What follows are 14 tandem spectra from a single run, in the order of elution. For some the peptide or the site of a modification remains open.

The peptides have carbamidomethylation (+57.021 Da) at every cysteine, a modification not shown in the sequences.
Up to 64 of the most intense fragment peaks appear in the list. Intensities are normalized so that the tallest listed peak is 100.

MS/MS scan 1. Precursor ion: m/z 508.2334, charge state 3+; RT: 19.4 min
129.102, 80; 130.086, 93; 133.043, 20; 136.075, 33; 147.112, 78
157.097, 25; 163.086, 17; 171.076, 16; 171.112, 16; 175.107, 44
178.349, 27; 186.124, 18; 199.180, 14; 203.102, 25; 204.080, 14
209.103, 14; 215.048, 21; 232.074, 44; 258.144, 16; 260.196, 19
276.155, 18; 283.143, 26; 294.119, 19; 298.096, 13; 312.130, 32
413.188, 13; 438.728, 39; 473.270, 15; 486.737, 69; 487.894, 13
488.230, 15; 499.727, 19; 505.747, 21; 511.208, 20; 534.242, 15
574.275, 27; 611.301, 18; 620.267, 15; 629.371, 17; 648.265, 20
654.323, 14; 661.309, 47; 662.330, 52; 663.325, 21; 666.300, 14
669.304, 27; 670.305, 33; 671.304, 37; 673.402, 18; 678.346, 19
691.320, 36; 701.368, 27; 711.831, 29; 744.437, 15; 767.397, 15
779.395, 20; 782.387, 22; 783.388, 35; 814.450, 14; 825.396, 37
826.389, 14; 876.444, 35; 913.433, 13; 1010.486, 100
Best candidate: unassigned

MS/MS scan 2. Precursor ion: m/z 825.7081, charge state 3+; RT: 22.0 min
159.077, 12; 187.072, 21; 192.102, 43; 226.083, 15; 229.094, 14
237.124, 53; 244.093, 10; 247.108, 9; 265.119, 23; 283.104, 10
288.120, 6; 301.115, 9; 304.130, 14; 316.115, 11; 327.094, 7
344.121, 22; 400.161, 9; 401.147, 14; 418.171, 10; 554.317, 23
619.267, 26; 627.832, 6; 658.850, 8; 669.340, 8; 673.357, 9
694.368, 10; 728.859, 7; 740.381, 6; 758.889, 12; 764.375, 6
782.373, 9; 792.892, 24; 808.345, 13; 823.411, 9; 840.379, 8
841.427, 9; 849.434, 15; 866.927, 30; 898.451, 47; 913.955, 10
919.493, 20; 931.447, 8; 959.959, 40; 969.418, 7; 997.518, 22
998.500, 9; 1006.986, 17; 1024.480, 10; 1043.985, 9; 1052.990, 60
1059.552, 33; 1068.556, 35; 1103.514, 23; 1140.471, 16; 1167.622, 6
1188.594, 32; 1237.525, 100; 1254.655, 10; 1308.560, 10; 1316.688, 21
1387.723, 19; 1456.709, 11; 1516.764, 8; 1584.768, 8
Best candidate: SDLCLKAYTDADWGSCVDSRR, 30%
Fragment matches: 1237.525 (y10) | 619.267 (y10^2) | 1308.560 (y11 +A)

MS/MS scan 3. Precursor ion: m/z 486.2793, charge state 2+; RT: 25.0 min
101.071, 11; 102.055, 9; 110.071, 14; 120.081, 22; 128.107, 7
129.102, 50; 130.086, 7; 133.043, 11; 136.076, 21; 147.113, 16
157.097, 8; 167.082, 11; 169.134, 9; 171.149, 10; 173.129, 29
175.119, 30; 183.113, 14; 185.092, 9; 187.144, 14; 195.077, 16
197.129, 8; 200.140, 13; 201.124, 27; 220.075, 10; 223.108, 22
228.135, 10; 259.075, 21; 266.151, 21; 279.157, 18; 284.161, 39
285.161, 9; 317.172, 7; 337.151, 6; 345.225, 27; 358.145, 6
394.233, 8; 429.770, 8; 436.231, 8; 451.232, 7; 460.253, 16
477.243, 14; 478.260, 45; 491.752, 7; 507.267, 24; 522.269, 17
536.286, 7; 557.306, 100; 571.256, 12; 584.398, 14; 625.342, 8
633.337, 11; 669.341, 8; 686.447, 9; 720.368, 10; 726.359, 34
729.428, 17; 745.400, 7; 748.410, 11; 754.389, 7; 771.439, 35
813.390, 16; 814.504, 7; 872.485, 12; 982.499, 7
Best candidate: none found

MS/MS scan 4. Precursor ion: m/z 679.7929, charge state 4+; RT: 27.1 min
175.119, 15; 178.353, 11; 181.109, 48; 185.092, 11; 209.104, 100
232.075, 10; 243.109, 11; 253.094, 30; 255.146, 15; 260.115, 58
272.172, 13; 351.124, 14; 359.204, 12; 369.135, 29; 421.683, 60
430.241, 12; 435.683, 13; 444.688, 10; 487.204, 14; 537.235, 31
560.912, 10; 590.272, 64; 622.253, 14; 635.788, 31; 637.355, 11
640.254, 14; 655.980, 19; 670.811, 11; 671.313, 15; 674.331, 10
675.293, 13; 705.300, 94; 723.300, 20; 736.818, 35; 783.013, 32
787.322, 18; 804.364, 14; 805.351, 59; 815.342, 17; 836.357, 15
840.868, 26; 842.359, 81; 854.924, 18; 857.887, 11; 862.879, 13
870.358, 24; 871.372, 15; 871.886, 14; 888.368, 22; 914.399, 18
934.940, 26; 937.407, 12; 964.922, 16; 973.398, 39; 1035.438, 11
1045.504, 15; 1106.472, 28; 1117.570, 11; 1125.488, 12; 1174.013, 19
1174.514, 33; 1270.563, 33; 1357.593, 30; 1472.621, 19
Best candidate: not identified
Part of the spectrum fits: HACPSSFTFAHDSPSLMHDCASPR (4+), giving 175.119 (y1) | 209.104 (b2) | 272.172 (y2) | 359.204 (y3) | 369.135 (b3) | 430.241 (y4) | 590.272 (y5) | 640.254 (b6) | 705.300 (y6) | 787.322 (b7) | 842.359 (y7) | 888.368 (b8) | 973.398 (y8) | 1035.438 (b9) | 1106.472 (b10) | 1270.563 (y11) | 1357.593 (y12) | 1472.621 (y13)

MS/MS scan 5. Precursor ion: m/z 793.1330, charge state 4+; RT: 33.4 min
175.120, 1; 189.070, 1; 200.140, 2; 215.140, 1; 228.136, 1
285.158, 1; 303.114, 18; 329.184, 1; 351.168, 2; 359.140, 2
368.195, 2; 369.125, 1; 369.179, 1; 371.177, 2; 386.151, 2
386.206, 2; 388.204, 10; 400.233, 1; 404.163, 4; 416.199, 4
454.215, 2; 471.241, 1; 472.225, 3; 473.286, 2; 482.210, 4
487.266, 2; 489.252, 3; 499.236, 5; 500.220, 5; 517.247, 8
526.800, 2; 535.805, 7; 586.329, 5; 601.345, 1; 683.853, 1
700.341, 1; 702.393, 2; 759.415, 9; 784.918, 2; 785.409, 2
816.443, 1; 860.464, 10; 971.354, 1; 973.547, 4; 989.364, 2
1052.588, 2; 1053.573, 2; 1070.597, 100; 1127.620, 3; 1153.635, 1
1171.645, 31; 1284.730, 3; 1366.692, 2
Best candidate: no peptide assigned
Part of the spectrum fits: MGNITPLTGTQGQIR (2+), giving 175.120 (y1) | 189.070 (b2) | 303.114 (b3) | 416.199 (b4) | 473.286 (y4) | 517.247 (b5) | 601.345 (y5) | 702.393 (y6) | 759.415 (y7) | 860.464 (y8) | 973.547 (y9) | 1070.597 (y10) | 1171.645 (y11) | 1284.730 (y12)

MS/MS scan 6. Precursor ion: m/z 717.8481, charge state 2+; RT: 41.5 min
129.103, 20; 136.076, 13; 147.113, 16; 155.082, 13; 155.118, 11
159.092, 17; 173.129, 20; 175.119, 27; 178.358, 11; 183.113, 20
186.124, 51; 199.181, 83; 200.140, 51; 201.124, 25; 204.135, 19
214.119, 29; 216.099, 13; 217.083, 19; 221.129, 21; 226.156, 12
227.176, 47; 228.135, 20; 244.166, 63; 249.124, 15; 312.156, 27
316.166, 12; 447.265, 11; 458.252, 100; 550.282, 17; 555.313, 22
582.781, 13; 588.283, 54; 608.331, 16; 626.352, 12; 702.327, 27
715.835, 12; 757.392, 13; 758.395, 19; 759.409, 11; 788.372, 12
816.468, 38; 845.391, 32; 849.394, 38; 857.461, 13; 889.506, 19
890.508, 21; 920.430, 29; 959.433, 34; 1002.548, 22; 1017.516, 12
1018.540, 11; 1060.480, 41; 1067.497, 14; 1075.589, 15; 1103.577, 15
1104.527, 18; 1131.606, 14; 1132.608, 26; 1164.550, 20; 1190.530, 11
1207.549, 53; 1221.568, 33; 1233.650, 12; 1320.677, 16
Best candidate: not identified
Part of the spectrum fits: IIFTNGSQDPWR (2+), giving 175.119 (y1) | 227.176 (b2) | 458.252 (y3) | 788.372 (y6) | 845.391 (y7) | 959.433 (y8) | 1060.480 (y9) | 1207.549 (y10)

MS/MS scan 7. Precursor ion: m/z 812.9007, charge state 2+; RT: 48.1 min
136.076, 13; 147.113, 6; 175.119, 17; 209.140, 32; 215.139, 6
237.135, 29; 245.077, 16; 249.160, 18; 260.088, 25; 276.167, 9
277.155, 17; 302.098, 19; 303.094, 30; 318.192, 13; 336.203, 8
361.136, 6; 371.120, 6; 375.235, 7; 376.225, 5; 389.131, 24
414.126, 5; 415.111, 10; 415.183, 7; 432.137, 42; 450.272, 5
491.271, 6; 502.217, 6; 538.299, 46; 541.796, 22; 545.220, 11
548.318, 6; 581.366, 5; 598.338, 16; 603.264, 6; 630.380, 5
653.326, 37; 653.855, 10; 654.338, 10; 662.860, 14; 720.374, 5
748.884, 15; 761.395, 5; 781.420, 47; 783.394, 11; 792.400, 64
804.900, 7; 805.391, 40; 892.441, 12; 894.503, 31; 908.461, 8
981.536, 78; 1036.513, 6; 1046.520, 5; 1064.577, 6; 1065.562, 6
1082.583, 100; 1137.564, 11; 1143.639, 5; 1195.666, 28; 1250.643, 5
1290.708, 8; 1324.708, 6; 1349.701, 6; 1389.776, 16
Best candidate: no confident match
Part of the spectrum fits: IYVLTQFNSASLNR (2+), giving 175.119 (y1) | 277.155 (b2) | 376.225 (b3) | 761.395 (y7) | 908.461 (y8) | 1036.513 (y9) | 1137.564 (y10) | 1250.643 (y11)

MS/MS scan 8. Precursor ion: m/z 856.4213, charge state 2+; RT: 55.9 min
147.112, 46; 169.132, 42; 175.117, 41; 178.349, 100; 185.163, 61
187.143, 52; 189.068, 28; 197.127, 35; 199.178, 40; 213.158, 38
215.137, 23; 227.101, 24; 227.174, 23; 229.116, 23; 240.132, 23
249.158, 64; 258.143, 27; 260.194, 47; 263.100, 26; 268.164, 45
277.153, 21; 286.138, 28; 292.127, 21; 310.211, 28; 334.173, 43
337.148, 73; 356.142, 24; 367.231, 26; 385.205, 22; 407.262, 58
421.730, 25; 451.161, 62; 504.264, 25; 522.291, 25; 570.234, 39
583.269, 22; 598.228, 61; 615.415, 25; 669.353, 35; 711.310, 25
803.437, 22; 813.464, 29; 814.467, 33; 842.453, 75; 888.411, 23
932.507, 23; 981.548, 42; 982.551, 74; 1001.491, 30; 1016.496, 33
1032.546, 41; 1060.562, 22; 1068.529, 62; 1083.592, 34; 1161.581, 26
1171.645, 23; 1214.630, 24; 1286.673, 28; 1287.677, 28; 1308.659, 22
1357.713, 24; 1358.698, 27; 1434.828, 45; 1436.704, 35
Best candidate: no peptide assigned

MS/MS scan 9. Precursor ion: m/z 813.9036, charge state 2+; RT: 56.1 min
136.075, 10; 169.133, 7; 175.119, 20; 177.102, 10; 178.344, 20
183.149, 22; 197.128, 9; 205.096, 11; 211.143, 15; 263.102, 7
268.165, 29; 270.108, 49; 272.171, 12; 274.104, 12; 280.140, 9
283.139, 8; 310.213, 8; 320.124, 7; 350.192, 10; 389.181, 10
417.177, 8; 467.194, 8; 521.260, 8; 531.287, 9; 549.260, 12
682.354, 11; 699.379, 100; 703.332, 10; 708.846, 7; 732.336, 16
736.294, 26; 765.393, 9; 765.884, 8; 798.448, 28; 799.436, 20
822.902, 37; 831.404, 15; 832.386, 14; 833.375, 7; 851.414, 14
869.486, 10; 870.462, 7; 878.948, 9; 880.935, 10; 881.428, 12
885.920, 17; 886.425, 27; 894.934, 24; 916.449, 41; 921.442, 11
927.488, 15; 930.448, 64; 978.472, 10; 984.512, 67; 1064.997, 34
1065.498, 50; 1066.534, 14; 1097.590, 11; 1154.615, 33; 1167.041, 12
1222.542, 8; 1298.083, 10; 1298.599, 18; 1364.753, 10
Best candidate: unknown

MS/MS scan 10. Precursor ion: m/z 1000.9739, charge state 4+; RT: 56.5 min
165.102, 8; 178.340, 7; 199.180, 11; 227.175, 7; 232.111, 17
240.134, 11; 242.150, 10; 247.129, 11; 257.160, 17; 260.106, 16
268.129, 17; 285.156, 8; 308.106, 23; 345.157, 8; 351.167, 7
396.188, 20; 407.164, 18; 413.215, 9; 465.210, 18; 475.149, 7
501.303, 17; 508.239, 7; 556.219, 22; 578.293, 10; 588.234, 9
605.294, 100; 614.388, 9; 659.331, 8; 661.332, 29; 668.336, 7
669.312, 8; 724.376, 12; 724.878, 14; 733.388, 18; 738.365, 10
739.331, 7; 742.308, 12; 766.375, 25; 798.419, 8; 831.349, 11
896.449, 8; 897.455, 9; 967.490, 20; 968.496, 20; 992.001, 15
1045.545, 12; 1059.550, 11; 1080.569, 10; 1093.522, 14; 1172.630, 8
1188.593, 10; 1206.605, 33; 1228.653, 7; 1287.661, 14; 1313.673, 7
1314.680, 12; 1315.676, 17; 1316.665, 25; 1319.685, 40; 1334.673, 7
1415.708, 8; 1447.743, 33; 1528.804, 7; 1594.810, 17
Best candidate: no confident match

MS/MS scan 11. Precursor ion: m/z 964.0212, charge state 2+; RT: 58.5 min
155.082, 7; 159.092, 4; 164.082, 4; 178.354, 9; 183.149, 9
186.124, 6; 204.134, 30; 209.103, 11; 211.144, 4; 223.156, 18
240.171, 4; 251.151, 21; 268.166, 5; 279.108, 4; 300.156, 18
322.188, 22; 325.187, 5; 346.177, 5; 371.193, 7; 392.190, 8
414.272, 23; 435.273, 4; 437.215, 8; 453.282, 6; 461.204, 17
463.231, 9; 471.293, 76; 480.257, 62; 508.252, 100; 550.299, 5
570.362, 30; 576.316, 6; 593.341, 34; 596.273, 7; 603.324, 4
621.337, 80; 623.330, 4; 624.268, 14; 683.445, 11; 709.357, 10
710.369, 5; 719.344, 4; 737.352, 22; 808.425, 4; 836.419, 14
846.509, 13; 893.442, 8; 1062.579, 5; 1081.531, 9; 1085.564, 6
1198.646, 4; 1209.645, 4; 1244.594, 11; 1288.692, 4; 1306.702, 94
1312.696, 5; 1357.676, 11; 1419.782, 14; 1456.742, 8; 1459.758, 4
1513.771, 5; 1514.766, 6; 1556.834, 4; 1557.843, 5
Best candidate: no reliable match

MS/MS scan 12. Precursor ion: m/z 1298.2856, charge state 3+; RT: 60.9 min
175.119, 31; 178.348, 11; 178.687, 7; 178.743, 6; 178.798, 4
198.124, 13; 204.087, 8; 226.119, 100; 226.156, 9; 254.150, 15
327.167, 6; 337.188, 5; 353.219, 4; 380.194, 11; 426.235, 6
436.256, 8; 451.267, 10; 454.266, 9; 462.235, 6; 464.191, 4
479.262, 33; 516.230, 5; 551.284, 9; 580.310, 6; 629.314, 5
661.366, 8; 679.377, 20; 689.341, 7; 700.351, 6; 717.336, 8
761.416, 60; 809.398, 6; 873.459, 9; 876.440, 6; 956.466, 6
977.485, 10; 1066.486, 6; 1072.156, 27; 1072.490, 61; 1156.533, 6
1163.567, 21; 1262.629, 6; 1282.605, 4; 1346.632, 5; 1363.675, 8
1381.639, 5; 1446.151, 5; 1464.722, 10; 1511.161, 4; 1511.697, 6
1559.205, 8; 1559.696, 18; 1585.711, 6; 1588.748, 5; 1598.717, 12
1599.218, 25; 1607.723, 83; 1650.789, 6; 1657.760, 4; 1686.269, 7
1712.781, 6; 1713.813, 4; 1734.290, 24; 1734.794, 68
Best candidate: unknown

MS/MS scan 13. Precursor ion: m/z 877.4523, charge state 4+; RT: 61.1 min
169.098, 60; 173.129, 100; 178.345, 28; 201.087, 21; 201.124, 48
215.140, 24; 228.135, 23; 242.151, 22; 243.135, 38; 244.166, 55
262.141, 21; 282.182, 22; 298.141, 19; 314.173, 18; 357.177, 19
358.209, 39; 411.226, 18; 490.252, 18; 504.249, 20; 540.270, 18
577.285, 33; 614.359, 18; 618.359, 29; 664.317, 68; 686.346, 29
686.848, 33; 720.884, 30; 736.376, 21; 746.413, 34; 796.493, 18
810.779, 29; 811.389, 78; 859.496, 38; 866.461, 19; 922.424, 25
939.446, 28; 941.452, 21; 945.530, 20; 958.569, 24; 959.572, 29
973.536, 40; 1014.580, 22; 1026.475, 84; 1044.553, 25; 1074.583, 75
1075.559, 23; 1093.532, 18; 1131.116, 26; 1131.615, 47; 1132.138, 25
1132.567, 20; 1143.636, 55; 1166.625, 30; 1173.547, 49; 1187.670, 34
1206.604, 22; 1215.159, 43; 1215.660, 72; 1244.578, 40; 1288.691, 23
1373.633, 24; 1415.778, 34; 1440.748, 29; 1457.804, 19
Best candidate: no reliable match
Part of the spectrum fits: LKLELAQFAELEAFSQFSSDLDK (3+), giving 262.141 (y2) | 490.252 (y4) | 577.285 (y5) | 664.317 (y6) | 796.493 (b7) | 811.389 (y7) | 939.446 (y8) | 1026.475 (y9) | 1143.636 (b10) | 1173.547 (y10) | 1244.578 (y11)

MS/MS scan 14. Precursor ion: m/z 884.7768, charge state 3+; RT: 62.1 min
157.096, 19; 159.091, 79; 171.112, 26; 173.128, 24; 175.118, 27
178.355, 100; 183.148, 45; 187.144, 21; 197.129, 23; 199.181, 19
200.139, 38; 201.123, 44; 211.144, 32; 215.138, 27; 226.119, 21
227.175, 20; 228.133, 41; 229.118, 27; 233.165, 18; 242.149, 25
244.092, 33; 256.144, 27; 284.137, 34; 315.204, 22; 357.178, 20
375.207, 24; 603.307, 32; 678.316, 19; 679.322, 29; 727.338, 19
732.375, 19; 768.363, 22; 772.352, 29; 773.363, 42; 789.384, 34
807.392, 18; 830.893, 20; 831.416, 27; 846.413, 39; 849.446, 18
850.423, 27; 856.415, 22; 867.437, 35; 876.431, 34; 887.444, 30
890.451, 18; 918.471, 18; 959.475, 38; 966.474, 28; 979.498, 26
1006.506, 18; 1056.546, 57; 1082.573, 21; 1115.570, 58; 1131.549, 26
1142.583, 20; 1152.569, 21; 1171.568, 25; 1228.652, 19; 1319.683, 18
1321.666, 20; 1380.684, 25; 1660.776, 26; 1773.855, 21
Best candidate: no confident match

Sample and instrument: Sample origin: Arabidopsis thaliana. Total protein from 11-day-old whole seedlings, chloroform-methanol precipitation, urea lysis, DTT/iodoacetamide, overnight tryptic digestion, C18 desalting; label-free LC-MS/MS on an Orbitrap Fusion Lumos. Sample details: material: whole seedlings; time: 11 days old. Peptides were produced with trypsin as the protease. Measured on Orbitrap Fusion Lumos (HCD).